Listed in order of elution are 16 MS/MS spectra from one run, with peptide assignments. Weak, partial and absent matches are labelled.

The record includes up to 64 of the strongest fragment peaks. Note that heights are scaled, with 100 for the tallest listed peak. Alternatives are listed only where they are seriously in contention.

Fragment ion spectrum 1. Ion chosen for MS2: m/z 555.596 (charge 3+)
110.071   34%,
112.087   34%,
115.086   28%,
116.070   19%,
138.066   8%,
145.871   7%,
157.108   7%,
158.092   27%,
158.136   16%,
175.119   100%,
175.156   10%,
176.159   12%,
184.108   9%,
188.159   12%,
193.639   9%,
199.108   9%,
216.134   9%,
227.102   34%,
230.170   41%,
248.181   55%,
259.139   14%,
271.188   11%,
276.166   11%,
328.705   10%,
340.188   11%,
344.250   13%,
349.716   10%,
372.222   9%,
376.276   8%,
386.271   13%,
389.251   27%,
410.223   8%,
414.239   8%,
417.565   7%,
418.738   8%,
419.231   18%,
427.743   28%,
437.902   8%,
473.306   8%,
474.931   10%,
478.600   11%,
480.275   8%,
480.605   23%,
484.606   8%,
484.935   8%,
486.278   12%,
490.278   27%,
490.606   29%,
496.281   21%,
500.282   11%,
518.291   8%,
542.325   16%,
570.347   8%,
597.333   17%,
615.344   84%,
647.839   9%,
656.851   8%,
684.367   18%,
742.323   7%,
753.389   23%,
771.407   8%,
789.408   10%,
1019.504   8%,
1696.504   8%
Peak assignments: 175.12 (y1) | 615.34 (y5) | 230.17 (tag ion) | 112.09 (immonium R-NH3) | 158.09 (y1-NH3) | 389.25 (y3) | 684.37 (y6-H3PO4) | 597.33 (y5-H2O) | 542.33 (b3-H3PO4) | 259.14 (y2-NH3) | 386.27 (b1) | 340.19 (int(PEL)) | 276.17 (y2) | 500.28 (y4-H2O) | 349.72 (b4-H3PO4(2+)) | 372.22 (y3-NH3) | 193.64 (b1(2+)) | 518.29 (y4) | 771.41 (y7-H3PO4) | 473.31 (b2) | 157.11 (y1-H2O)
Top hit: [TMT6plex]-RSS[Phospho]RSS[Phospho]PELTR [leaning]; alternatively [TMT6plex]-RS[Phospho]SRSS[Phospho]PELTR [doubtful]
The fragments leave the site open.

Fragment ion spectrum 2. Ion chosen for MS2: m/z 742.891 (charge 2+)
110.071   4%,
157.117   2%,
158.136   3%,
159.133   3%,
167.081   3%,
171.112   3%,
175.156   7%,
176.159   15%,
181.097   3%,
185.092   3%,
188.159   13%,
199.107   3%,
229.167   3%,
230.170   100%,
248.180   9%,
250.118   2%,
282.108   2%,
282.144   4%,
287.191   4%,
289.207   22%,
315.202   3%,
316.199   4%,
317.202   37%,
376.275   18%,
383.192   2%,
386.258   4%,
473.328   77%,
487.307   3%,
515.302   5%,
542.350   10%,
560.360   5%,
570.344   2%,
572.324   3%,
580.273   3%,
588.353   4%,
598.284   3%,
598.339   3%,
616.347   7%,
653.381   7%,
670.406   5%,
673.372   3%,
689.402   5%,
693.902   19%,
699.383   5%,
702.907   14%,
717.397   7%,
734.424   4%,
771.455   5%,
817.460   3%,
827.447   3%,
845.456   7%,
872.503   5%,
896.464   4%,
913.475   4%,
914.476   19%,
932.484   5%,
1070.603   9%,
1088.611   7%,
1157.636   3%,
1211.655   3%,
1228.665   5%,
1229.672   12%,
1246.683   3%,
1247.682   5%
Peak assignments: 230.17 (tag ion) | 473.33 (y2) | 317.20 (b1) | 289.21 (a1) | 914.48 (b7-H3PO4) | 693.90 (p-H3PO4(2+)) | 376.28 (y1) | 542.35 (y3-H3PO4) | 1070.60 (y8-H3PO4) | 616.35 (b4) | 717.40 (b5) | 845.46 (b6) | 670.41 (y4-H3PO4) | 515.30 (b3) | 771.46 (y5-H3PO4) | 699.38 (b5-H2O) | 872.50 (y6-H3PO4) | 689.40 (a5) | 588.35 (a4) | 386.26 (a2) | 817.46 (a6) | 487.31 (a3) | 181.10 (int(PT-H2O)) | 598.34 (b4-H2O) | 199.11 (int(PT)) | 171.11 (int(PT-CO)) | 827.45 (b6-H2O)
Top hit: [TMT6plex]-SPTTTQS[Phospho]PK[TMT6plex] [confident]

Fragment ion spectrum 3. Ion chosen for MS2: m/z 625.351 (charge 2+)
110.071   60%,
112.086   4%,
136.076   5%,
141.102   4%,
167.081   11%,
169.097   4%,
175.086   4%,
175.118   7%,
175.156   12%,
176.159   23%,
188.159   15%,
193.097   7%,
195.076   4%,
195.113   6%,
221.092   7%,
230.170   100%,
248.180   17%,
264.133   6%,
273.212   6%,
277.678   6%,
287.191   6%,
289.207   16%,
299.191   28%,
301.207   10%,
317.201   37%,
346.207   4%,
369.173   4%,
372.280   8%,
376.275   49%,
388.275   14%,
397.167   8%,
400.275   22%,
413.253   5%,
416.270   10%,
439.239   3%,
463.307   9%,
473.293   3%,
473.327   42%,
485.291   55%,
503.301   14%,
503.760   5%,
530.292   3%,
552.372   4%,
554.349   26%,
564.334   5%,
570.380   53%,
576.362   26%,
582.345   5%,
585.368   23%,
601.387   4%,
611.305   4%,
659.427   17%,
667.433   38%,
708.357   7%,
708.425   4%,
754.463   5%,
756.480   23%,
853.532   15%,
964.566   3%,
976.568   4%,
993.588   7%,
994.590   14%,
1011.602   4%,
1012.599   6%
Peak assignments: 230.17 (tag ion) | 485.29 (b3-H3PO4) | 570.38 (y3) | 376.28 (y1) | 473.33 (y2) | 667.43 (y4) | 317.20 (b1) | 576.36 (p-H3PO4(2+)) | 289.21 (a1) | 388.28 (a2) | 416.27 (b2) | 582.35 (b4-H3PO4) | 552.37 (y3-H2O)
Top hit: [TMT6plex]-SVS[Phospho]PPPK[TMT6plex] [tentative]; alternatively [TMT6plex]-S[Phospho]VSPPPK[TMT6plex] [doubtful]
The fragments leave the site open.

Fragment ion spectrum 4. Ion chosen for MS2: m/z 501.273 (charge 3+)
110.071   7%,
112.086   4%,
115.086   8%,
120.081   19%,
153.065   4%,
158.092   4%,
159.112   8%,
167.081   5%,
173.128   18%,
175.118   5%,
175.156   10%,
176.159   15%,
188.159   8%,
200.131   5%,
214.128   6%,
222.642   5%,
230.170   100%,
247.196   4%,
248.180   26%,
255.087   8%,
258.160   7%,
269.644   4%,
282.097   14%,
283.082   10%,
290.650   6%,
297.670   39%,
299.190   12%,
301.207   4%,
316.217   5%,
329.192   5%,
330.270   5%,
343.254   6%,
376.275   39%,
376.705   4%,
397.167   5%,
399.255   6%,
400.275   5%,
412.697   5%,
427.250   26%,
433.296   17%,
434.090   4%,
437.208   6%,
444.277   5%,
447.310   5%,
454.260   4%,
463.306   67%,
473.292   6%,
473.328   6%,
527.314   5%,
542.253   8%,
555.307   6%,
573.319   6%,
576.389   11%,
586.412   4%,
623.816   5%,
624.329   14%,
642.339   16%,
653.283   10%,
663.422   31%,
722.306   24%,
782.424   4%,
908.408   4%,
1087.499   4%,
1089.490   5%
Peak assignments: 230.17 (tag ion) | 463.31 (y2) | 376.28 (y1) | 663.42 (y4) | 427.25 (b2-H3PO4) | 722.31 (b4-H2O) | 642.34 (b4-H3PO4) | 576.39 (y3) | 653.28 (b3) | 555.31 (b3-H3PO4) | 397.17 (b1) | 908.41 (b6-H2O)
Top hit: [TMT6plex]-S[Phospho]QQSVSLSK[TMT6plex] [confident]

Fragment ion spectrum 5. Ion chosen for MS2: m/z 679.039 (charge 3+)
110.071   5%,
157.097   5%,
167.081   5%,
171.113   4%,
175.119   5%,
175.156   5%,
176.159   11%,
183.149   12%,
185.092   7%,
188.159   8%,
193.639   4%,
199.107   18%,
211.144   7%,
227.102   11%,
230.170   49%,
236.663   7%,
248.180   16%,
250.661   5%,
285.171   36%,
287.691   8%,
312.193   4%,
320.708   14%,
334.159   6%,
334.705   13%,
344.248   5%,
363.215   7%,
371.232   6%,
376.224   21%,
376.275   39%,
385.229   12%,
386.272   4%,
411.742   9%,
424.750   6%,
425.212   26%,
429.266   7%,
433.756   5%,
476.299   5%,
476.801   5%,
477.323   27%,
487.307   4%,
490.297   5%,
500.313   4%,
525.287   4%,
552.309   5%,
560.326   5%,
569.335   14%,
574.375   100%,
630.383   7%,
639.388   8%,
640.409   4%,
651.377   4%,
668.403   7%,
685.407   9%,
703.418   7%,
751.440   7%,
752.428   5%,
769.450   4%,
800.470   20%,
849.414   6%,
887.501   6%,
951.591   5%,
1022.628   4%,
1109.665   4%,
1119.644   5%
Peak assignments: 574.38 (y3) | 230.17 (tag ion) | 376.28 (y1) | 285.17 (b3-H3PO4(2+)) | 477.32 (y2) | 425.21 (b5-H2O(2+)) | 800.47 (y5) | 199.11 (int(TP)) | 569.34 (b3-H3PO4) | 334.71 (b4-H3PO4(2+)) | 183.15 (int(PL-CO)) | 385.23 (b5-H3PO4(2+)) | 227.10 (int(PE)) | 685.41 (y4-H2O) | 287.69 (y3(2+)) | 703.42 (y4) | 668.40 (b4-H3PO4) | 185.09 (int(SP)) | 211.14 (int(PL)) | 334.16 (b3(2+)) | 887.50 (y6) | 849.41 (b5-H2O) | 433.76 (b6-H3PO4(2+)) | 157.10 (int(SP-CO)) | 250.66 (b2(2+)) | 490.30 (b7-H3PO4(2+)) | 167.08 (int(SP-H2O)) | 769.45 (b5-H3PO4) | 386.27 (b1) | 312.19 (int(TPL)) | 500.31 (b2) | 193.64 (b1(2+)) | 171.11 (int(TP-CO))
Top hit: [TMT6plex]-RNS[Phospho]VTPLASPEPTK[TMT6plex] [confident]

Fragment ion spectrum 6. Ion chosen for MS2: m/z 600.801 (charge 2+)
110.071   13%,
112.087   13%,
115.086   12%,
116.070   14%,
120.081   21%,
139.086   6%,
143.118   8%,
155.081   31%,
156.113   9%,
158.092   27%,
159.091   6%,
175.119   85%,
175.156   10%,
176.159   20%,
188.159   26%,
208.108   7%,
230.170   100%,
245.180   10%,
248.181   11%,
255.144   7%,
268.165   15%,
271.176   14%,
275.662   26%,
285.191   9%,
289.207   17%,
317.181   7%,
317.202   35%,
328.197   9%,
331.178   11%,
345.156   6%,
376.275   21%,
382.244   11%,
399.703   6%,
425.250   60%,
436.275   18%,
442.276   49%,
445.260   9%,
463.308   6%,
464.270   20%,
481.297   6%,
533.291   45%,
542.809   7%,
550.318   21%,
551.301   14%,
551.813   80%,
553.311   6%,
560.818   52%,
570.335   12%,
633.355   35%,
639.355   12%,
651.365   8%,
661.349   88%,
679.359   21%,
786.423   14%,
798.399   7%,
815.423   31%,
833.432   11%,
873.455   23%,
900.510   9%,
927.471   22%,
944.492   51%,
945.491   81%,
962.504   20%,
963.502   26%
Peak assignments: 230.17 (tag ion) | 661.35 (b4-H3PO4) | 175.12 (y1) | 551.81 (p-H3PO4(2+)) | 425.25 (y4-NH3) | 442.28 (y4) | 533.29 (b3-H3PO4) | 317.20 (b1) | 815.42 (b6-H3PO4) | 155.08 (int(PG)) | 158.09 (y1-NH3) | 120.08 (immonium F) | 464.27 (b2) | 436.28 (a2) | 289.21 (a1) | 268.17 (int(PGL)) | 786.42 (y7-H3PO4) | 271.18 (y2-NH3) | 112.09 (immonium R-NH3) | 570.34 (y5) | 639.36 (y6-H3PO4) | 328.20 (y3-NH3) | 553.31 (y5-NH3)
Top hit: [TMT6plex]-SFS[Phospho]QPGLR [confident]

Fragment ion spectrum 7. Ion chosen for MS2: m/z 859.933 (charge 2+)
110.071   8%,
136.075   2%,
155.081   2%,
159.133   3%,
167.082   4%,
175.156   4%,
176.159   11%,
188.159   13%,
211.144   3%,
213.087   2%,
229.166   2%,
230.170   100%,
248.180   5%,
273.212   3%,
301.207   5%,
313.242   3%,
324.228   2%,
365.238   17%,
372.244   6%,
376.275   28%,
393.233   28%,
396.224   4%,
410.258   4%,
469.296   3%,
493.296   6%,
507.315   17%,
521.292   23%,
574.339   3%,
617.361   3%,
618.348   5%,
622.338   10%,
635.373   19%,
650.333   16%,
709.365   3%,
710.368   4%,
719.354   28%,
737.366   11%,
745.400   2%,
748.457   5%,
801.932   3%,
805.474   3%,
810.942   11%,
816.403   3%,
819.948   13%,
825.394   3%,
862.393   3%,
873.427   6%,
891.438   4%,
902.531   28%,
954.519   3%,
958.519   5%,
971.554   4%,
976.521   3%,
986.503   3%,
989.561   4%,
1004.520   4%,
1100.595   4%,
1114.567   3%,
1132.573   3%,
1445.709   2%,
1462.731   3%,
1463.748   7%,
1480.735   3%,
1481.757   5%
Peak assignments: 230.17 (tag ion) | 393.23 (b1) | 902.53 (y6) | 376.28 (y1) | 719.35 (b4-H3PO4) | 521.29 (b2) | 635.37 (y3) | 507.32 (y2) | 365.24 (a1) | 650.33 (b3) | 810.94 (p-H3PO4(2+)) | 622.34 (a3) | 873.43 (b6-H3PO4) | 493.30 (a2) | 618.35 (y3-NH3) | 748.46 (y4) | 396.22 (int(PGIQ)) | 971.55 (y7-H3PO4) | 1100.60 (y8-H3PO4) | 1114.57 (b8-H3PO4) | 805.47 (y5) | 986.50 (b7-H3PO4) | 816.40 (b5-H3PO4) | 617.36 (y3-H2O) | 155.08 (int(PG)) | 136.08 (immonium Y)
Top hit: [TMT6plex]-YQES[Phospho]PGIQMK[TMT6plex] [confident]

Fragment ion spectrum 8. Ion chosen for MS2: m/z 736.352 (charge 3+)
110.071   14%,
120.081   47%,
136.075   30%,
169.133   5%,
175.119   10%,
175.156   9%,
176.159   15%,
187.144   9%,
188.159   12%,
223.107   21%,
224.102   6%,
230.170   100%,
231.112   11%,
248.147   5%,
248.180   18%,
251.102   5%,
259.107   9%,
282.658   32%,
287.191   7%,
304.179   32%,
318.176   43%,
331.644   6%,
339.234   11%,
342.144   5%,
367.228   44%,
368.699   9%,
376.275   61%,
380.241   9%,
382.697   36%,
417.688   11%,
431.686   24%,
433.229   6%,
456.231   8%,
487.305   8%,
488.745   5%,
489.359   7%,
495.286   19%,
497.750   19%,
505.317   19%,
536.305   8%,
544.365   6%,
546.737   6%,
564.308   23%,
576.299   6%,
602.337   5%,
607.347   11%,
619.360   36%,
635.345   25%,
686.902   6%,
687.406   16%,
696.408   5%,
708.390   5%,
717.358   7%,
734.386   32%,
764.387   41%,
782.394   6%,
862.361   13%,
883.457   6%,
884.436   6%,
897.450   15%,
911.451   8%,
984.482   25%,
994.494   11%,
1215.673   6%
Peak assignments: 230.17 (tag ion) | 376.28 (y1) | 120.08 (immonium F) | 367.23 (b1) | 318.18 (b4-H3PO4(2+)) | 764.39 (b5-H3PO4) | 619.36 (y3) | 382.70 (b5-H3PO4(2+)) | 282.66 (b3-H3PO4(2+)) | 734.39 (y4) | 136.08 (immonium Y) | 984.48 (y6) | 635.35 (b4-H3PO4) | 431.69 (b5(2+)) | 564.31 (b3-H3PO4) | 223.11 (int(SY-CO)) | 505.32 (y2) | 495.29 (b2) | 897.45 (y5) | 110.07 (immonium H) | 862.36 (b5) | 339.23 (a1) | 911.45 (b6-H3PO4) | 487.31 (y2-H2O) | 456.23 (b6-H3PO4(2+)) | 717.36 (y4-NH3) | 546.74 (b7-H2O(2+)) | 331.64 (b3(2+)) | 251.10 (int(SY)) | 248.15 (b2(2+)) | 602.34 (y3-NH3)
Top hit: [TMT6plex]-HQS[Phospho]AEFTISYDNEK[TMT6plex] [confident]

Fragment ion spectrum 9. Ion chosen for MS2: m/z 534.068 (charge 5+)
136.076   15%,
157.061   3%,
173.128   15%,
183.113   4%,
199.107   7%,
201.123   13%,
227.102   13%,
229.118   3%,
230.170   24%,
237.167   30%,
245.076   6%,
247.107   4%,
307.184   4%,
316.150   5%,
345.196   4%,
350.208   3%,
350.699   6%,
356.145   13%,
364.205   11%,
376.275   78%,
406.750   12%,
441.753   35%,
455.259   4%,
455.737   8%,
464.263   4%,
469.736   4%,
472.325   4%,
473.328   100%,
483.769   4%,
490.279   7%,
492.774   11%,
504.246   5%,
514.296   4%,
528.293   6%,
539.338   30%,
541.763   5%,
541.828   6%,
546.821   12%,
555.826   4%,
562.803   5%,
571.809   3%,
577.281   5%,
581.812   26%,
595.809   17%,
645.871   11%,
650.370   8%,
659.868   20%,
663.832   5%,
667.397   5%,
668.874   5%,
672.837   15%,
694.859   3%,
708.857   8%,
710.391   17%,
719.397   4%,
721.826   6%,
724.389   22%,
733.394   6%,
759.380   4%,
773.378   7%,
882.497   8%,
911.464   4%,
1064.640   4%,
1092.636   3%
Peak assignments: 376.28 (y1) | 539.34 (y2) | 230.17 (tag ion) | 136.08 (immonium Y) | 672.84 (b12-H3PO4(2+)) | 492.77 (b8-H3PO4(2+)) | 364.21 (b5-H3PO4(2+)) | 650.37 (y3-NH3) | 528.29 (b9-H3PO4(2+)) | 721.83 (b12(2+)) | 316.15 (int(SDI)) | 504.25 (b7-H2O(2+)) | 541.76 (b8(2+)) | 577.28 (b9(2+)) | 667.40 (y3) | 464.26 (b7-H3PO4(2+)) | 307.18 (b4-H3PO4(2+)) | 469.74 (b6(2+)) | 911.46 (y5) | 571.81 (b10-H3PO4(2+))
Top hit: [TMT6plex]-RTGS[Phospho]NISGASSDISLDEQYK[TMT6plex] [leaning]; alternatively [TMT6plex]-RT[Phospho]GSNISGASSDISLDEQYK[TMT6plex] [doubtful]
The fragments leave the site open.

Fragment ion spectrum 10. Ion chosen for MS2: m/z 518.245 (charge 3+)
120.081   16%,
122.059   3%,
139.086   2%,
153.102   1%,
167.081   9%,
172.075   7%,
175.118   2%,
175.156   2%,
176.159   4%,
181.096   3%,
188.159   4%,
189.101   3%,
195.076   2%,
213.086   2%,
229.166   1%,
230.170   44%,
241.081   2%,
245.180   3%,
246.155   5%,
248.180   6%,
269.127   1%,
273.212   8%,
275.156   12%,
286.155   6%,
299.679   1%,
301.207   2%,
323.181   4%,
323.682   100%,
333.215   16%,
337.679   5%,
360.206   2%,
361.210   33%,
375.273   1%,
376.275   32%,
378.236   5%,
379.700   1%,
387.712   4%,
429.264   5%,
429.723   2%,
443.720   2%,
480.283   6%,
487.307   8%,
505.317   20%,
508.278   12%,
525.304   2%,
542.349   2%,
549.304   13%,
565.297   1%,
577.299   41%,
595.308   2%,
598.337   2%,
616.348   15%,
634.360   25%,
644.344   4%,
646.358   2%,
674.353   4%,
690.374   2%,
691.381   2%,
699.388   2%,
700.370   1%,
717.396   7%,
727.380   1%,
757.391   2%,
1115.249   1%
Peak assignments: 230.17 (tag ion) | 577.30 (b3-H3PO4) | 361.21 (b1) | 376.28 (y1) | 634.36 (y3) | 505.32 (y2) | 333.22 (a1) | 120.08 (immonium F) | 616.35 (y3-H2O) | 508.28 (b2) | 487.31 (y2-H2O) | 717.40 (y4-CH4SO) | 480.28 (a2) | 674.35 (b4-H3PO4)
Top hit: [TMT6plex]-MFS[Phospho]PM[Oxidation]EEK[TMT6plex] [confident]

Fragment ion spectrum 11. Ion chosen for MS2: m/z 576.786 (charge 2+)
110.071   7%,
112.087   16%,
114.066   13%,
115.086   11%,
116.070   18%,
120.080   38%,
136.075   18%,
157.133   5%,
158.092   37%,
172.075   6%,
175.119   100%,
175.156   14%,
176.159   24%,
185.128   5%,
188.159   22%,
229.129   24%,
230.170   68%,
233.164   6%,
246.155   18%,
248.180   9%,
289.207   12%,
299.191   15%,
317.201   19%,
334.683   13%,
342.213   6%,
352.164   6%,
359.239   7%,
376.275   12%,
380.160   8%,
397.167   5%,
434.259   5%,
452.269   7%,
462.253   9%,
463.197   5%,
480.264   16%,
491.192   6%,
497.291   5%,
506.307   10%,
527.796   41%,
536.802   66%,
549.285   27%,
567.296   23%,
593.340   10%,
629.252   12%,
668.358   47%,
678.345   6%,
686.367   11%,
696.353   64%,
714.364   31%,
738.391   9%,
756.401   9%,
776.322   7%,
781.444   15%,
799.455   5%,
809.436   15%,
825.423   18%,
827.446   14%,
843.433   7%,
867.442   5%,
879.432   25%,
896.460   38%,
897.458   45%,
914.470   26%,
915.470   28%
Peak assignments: 175.12 (y1) | 230.17 (tag ion) | 696.35 (b4-H3PO4) | 527.80 (p-H3PO4(2+)) | 120.08 (immonium F) | 158.09 (y1-NH3) | 549.29 (b3-H3PO4) | 229.13 (y2-NH3) | 136.08 (immonium Y) | 246.16 (y2) | 112.09 (immonium R-NH3) | 809.44 (b5-H3PO4) | 629.25 (b3-H2O) | 506.31 (y4) | 593.34 (y5) | 462.25 (b2-H3PO4) | 756.40 (y6) | 738.39 (y6-H2O) | 359.24 (y3) | 776.32 (b4-H2O) | 342.21 (y3-NH3) | 397.17 (b1)
Top hit: [TMT6plex]-S[Phospho]YSFIAR [fairly confident]; alternatively [TMT6plex]-SYS[Phospho]FIAR [doubtful]
The fragments leave the site open.

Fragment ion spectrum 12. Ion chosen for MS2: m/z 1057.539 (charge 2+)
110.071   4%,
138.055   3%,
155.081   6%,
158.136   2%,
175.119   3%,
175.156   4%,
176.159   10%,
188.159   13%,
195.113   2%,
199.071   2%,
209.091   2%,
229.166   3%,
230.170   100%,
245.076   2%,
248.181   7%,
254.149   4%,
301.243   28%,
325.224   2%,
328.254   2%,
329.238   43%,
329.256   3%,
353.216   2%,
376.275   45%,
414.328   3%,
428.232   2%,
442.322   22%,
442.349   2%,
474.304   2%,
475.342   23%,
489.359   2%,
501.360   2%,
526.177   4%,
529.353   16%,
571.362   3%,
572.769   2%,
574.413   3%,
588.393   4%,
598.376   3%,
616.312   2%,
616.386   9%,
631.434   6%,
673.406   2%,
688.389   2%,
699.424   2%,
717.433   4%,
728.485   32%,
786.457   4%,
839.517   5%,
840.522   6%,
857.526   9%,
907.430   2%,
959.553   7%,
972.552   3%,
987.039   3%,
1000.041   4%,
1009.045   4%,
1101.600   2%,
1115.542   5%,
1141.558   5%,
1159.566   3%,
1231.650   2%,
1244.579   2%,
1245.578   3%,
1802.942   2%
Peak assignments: 230.17 (tag ion) | 376.28 (y1) | 329.24 (b1) | 728.49 (y5) | 301.24 (a1) | 475.34 (y2) | 442.32 (b2) | 529.35 (b3) | 616.39 (b4) | 857.53 (y6) | 155.08 (int(PG)) | 631.43 (y4) | 839.52 (y6-H2O) | 254.15 (int(PGV)) | 786.46 (b6-H3PO4) | 717.43 (b5) | 588.39 (a4) | 414.33 (a2) | 972.55 (y7) | 574.41 (y3) | 598.38 (b4-H2O) | 1159.57 (b9-H3PO4) | 501.36 (a3) | 699.42 (b5-H2O) | 353.22 (int(PGVV)) | 1101.60 (y8) | 245.08 (int(ED))
Top hit: [TMT6plex]-VLSSTS[Phospho]EEDEPGVVK[TMT6plex] [fairly confident]

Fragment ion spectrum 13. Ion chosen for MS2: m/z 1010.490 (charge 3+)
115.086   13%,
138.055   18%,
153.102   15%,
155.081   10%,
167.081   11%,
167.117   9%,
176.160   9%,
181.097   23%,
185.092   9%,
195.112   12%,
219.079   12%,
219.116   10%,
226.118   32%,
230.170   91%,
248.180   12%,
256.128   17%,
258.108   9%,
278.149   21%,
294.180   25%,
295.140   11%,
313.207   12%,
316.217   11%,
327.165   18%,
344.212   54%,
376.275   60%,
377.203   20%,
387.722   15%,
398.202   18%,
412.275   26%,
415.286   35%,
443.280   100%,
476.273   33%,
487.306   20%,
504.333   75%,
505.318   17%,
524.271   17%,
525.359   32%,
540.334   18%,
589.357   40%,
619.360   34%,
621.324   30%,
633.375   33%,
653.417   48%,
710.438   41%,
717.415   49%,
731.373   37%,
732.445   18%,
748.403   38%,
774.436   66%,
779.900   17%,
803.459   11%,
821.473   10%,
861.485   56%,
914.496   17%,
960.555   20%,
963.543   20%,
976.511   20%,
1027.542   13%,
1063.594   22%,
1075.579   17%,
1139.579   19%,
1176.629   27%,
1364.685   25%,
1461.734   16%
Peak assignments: 230.17 (tag ion) | 504.33 (y2) | 774.44 (b5) | 376.28 (y1) | 861.49 (y5) | 717.42 (b4) | 653.42 (b4-CH4SO) | 710.44 (b5-CH4SO) | 589.36 (b3) | 748.40 (y4) | 731.37 (y4-NH3) | 619.36 (y3) | 476.27 (b2) | 525.36 (b3-CH4SO) | 1176.63 (y8) | 412.28 (b2-CH4SO) | 377.20 (b1) | 960.56 (y6) | 487.31 (y2-NH3) | 1075.58 (y7) | 1027.54 (b8-H3PO4) | 258.11 (int(GEA))
Top hit: [TMT6plex]-M[Oxidation]VIQGPSS[Phospho]PQGEAM[Oxidation]VTDVLEDQK[TMT6plex] [leaning]; alternatively [TMT6plex]-M[Oxidation]VIQGPS[Phospho]SPQGEAM[Oxidation]VTDVLEDQK[TMT6plex] [doubtful]
The fragments leave the site open.

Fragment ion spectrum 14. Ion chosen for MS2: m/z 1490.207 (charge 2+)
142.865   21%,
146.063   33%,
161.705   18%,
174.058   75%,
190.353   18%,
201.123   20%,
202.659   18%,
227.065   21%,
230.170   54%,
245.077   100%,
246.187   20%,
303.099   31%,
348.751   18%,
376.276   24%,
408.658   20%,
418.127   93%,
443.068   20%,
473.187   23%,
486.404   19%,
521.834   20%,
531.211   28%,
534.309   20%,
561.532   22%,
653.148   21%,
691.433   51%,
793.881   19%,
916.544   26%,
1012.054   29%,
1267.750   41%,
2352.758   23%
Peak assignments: 418.13 (b3) | 174.06 (b1) | 230.17 (tag ion) | 691.43 (y4) | 146.06 (a1) | 303.10 (b2) | 531.21 (b4) | 916.54 (y6) | 376.28 (y1) | 473.19 (int(EDLD))
Top hit: [Acetyl]-MEDLDQSPLVSSSDS[Phospho]PPRPQPAFK[TMT6plex] [doubtful]; alternatively [Acetyl]-MEDLDQS[Phospho]PLVSSSDSPPRPQPAFK[TMT6plex] [doubtful]; alternatively [Acetyl]-MEDLDQSPLVSSS[Phospho]DSPPRPQPAFK[TMT6plex] [doubtful]; alternatively [Acetyl]-MEDLDQSPLVSS[Phospho]SDSPPRPQPAFK[TMT6plex] [doubtful]
The fragments leave the site open.

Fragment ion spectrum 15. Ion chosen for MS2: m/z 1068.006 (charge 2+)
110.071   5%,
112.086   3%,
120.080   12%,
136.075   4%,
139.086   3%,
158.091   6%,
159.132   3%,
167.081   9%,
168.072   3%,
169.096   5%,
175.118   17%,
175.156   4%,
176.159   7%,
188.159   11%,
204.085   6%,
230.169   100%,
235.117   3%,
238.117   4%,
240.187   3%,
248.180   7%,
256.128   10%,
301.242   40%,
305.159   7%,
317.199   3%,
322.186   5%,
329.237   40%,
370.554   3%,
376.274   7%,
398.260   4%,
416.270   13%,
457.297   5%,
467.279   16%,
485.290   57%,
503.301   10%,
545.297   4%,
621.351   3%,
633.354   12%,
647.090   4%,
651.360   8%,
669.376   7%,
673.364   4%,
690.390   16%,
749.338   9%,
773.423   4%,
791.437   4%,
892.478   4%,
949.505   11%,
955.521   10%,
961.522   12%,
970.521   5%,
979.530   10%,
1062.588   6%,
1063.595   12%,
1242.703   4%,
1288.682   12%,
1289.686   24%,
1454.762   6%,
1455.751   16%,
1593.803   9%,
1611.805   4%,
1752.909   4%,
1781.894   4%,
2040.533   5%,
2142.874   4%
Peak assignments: 230.17 (tag ion) | 485.29 (b3-H3PO4) | 301.24 (a1) | 329.24 (b1) | 175.12 (y1) | 690.39 (y6) | 416.27 (b2) | 1288.68 (y12) | 120.08 (immonium F) | 949.51 (y9) | 256.13 (int(PAS)) | 749.34 (b5-H3PO4) | 305.16 (y2-NH3) | 1454.76 (y14-H3PO4) | 1062.59 (y10) | 158.09 (y1-NH3) | 322.19 (y2) | 169.10 (int(PA)) | 892.48 (y8) | 238.12 (int(PAS-H2O)) | 673.36 (y6-NH3) | 398.26 (b2-H2O) | 791.44 (y7) | 773.42 (y7-H2O) | 112.09 (immonium R-NH3)
Top hit: [TMT6plex]-VSS[Phospho]PS[Phospho]PELGTTPASIFR [confident]

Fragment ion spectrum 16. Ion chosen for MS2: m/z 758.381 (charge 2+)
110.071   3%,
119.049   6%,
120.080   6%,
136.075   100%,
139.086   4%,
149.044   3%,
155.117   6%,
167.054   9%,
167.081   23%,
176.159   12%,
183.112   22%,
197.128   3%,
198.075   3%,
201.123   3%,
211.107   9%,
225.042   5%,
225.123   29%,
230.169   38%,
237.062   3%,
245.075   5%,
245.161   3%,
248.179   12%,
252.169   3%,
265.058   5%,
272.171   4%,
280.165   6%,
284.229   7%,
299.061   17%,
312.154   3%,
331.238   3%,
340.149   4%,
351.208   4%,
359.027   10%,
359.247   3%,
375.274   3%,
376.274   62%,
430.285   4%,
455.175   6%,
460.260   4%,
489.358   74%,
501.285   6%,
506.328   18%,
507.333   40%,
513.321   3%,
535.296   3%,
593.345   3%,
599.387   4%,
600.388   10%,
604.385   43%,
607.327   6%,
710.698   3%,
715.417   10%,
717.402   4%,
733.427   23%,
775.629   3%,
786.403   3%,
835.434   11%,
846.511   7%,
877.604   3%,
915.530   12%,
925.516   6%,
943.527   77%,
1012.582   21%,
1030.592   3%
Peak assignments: 136.08 (immonium Y) | 489.36 (y2) | 376.27 (y1) | 604.39 (y3) | 230.17 (tag ion) | 225.12 (b2-H2O) | 733.43 (y4) | 1012.58 (y7-H3PO4) | 915.53 (y6-H3PO4) | 715.42 (y4-H2O) | 846.51 (y5) | 245.08 (int(ED)) | 265.06 (int(PS[Phospho])) | 359.25 (y1-NH3) | 237.06 (int(PS[Phospho]-CO))
Top hit: [Acetyl]-SLYPS[Phospho]LEDLK[TMT6plex] [fairly confident]; alternatively [Acetyl]-S[Phospho]LYPSLEDLK[TMT6plex] [doubtful]
The fragments leave the site open.

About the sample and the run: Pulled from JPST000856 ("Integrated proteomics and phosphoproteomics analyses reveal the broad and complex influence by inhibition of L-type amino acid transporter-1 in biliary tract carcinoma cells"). The sample is from Homo sapiens. Sample details: strain: KKU-100; material: biliary tract cancer cells; extract: IMAC phosphopeptide enrichment. Protein cleavage by trypsin. The peptides were measured on Q Exactive.